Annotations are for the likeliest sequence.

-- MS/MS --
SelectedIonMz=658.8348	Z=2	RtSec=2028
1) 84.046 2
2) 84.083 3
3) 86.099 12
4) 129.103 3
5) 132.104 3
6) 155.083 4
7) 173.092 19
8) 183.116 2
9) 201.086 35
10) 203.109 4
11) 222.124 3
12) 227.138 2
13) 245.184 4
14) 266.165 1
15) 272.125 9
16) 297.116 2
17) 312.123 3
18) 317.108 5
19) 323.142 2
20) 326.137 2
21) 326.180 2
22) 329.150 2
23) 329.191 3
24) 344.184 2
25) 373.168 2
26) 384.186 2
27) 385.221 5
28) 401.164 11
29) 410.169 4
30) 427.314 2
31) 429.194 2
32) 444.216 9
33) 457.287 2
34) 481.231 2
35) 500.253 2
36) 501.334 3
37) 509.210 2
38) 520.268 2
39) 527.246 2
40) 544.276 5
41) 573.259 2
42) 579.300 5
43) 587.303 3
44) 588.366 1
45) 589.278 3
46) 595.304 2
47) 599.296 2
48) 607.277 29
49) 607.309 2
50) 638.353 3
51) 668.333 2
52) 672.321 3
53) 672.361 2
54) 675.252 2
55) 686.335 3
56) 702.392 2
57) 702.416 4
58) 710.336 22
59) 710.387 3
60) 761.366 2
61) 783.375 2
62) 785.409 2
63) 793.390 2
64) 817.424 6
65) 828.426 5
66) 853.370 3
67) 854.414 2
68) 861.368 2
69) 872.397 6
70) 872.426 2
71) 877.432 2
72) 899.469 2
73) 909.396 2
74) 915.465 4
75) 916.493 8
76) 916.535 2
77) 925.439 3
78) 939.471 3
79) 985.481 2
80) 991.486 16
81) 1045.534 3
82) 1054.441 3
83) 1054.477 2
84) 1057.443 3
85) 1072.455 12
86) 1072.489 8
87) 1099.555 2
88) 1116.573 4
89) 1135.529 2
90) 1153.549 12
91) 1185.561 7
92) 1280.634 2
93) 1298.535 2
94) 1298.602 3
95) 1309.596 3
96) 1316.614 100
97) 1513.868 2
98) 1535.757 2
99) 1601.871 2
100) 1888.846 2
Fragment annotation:
* 132.10 = y1
* 245.18 = y2
* 501.33 = y4
* 588.37 = y5
* 702.42 = y6
* 817.42 = y7
* 916.49 = y8
* 1045.53 = y9
* 1116.57 = y10
* 201.09 = b2
* 272.13 = b3
* 401.16 = b4
* 1072.49 = b10
* 1185.56 = b11
* 899.47 = y8-NH3
* 1099.56 = y10-NH3
* 1054.48 = b10-H2O
* 173.09 = a2
* 373.17 = a4
* 317.11 = DNS internal
* 429.19 = EAEV internal
* 86.10 = immonium L/I
Likeliest peptide: AEAEVDNSKQLI, probability 0.99
Modifications: none
Error: -5.2 ppm
Intensity explained: 29%
Bonds covered: 9 of 11
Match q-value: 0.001
Source protein: Histone-lysine N-methyltransferase 2C (KMT2C, Q8NEZ4)
Protein positions: 94-105
Protein's organism: Homo sapiens

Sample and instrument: Sample from Homo sapiens. Sample details: strain: LCL 721.220; material: B-lymphoblast cell line; genotype: HLA-B*44:02 with tapasin; extract: MHC class I immunoaffinity purified peptides, acid eluted; fraction: 2. The peptides under study were measured in the absence of a protease digestion step. Instrument | TripleTOF 5600.